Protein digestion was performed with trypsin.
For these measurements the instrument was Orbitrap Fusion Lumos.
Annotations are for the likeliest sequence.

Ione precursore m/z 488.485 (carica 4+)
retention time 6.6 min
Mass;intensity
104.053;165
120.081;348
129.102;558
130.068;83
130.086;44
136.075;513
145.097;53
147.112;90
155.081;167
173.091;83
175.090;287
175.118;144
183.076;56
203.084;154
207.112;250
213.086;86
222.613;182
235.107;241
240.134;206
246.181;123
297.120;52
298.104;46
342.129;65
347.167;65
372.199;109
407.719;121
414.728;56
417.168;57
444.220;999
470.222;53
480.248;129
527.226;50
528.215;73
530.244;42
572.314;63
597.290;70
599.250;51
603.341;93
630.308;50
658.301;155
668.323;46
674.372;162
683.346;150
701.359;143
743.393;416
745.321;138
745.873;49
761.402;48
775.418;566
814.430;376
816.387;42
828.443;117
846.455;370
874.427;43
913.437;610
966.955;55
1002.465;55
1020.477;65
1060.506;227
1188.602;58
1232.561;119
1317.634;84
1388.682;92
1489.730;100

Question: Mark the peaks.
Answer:
120.081 → imm F
175.118 → y1+
183.076 → b2-NH3+
222.613 → y4++
297.120 → b3-H2O+
298.104 → b3-NH3+
342.129 → internal-PDE
347.167 → y3+
444.220 → y4+
470.222 → internal-PDEK
572.314 → y5+
683.346 → y6-H2O+
701.359 → y6+
745.321 → b7-H2O+
816.387 → y7+
913.437 → y8+
1020.477 → b9-H2O+
1060.506 → y9+
1188.602 → y10+
1232.561 → b11-H2O+
1317.634 → y11+
1388.682 → y12+
1489.730 → y13+

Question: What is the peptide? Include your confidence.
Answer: QADFTAEKFPDEKPGDR
Conf.: 99%

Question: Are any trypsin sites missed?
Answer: 1; cleavage was missed after K8.

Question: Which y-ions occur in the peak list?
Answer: y1, y3, y4, y5, y6, y7, y8, y9, y10, y11, y12 and y13.

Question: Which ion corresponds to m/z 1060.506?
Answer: m/z 1060.506 corresponds to y9+, i.e. the last 9 residues (FPDEKPGDR), charge 1+.